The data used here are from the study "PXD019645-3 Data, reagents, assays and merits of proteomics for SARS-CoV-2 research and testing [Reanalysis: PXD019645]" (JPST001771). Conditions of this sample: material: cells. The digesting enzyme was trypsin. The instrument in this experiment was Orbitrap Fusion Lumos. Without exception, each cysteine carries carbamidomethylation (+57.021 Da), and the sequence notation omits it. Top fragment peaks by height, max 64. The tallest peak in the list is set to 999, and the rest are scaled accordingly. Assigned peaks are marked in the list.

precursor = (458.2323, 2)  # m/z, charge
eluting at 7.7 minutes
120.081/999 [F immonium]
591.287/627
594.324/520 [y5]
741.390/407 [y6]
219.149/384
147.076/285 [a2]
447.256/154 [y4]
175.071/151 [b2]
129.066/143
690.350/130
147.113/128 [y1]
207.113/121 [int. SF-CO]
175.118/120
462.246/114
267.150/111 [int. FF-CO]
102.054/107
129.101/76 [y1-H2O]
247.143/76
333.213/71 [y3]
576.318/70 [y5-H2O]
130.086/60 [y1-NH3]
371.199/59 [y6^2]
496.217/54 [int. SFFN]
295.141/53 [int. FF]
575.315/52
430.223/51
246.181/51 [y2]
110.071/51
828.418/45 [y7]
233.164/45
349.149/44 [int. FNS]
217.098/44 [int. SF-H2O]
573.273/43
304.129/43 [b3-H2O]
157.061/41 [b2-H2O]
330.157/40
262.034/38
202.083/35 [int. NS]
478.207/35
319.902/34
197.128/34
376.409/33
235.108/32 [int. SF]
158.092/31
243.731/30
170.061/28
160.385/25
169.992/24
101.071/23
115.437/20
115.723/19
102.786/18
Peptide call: SSFFNSVK
Assignment confidence: 0.99
Molecular formula: C42H62N10O13; Precursor neutral mass: 914.450 Da; Residues the ladder does not order: none